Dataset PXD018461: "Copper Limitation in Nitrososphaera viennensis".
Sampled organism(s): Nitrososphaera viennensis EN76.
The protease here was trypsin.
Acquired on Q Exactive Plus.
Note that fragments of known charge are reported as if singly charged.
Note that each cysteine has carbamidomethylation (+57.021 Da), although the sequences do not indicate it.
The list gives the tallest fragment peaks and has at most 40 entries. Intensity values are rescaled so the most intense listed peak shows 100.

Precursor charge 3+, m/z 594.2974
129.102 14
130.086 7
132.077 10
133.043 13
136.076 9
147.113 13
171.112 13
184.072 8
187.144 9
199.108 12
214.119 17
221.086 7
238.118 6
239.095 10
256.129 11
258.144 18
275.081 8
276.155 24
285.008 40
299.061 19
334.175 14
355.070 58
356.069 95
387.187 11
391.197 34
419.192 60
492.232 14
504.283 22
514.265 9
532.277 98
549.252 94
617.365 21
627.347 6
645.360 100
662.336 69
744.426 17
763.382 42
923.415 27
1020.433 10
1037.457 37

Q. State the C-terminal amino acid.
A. Residue: lysine (K).

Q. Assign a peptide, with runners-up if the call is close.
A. PTGYILVNCTLGSEEK
Assignment confidence: confident

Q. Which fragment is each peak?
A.
147.11 y1
276.16 y2
492.23 y4
549.25 y5
662.34 y6
763.38 y7
923.42 y8
1037.46 y9
199.11 b2
256.13 b3
419.19 b4
532.28 b5
645.36 b6
744.43 b7
129.10 y1-H2O
130.09 y1-NH3
258.14 y2-H2O
387.19 y3-H2O
1020.43 y9-NH3
238.12 b3-H2O
514.27 b5-H2O
627.35 b6-H2O
171.11 a2
391.20 a4
504.28 a5
617.37 a6
214.12 internal VN
275.08 internal NC
334.18 internal GYI
133.04 immonium C(cam)
136.08 immonium Y